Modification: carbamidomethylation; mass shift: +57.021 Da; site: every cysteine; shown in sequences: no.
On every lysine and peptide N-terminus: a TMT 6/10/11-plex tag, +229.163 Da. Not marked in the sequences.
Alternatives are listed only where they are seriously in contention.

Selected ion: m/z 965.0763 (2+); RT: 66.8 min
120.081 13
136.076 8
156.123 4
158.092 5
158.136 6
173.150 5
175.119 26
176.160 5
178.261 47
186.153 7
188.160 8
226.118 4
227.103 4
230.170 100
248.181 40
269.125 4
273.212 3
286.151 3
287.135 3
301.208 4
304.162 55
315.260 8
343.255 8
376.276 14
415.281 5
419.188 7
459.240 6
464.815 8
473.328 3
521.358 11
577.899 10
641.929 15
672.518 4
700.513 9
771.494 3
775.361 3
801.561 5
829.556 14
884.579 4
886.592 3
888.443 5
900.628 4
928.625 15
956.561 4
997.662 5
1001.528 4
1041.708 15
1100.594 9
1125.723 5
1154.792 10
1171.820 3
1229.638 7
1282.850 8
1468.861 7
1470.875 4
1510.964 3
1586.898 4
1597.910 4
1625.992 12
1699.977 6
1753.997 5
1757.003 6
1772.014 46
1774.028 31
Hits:
  LKEVLLQVEDER (prob. 99%)
Molecular formula: C80[13C]8H151N19[15N]2O26
Calculated mass: 1928.1348 Da
Precursor error: +1.7 ppm
Bond coverage: 10 of 11
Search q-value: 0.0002
Annotated peaks:
158.092	y1-NH3
175.119	y1
230.170	intact tag
286.151	y2-H2O
287.135	y2-NH3
304.162	y2
315.260	a1
343.255	b1
419.188	y3
577.899	b6 2+
641.929	b7 2+
672.518	a2
700.513	b2
775.361	y6
801.561	a3
829.556	b3
888.443	y7
900.628	a4
928.625	b4
956.561	prec-NH3 2+
1001.528	y8
1041.708	b5
1100.594	y9
1154.792	b6
1229.638	y10
1282.850	b7
1510.964	b9
1586.898	y11
1625.992	b10

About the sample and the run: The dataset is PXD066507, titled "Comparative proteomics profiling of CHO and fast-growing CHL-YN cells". Sample origin: Cricetulus griseus. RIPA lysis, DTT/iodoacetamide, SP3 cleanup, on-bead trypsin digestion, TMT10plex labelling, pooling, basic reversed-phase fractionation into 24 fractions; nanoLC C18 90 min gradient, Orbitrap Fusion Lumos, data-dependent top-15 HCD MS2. Sample conditions: tmt channels: CHO-K1-IgG cells, CHL-YN-IgG cells, lung tissue (triplicates); fraction: 12. Proteolysis was carried out with trypsin. Which instrument and fragmentation? Orbitrap Fusion Lumos and HCD.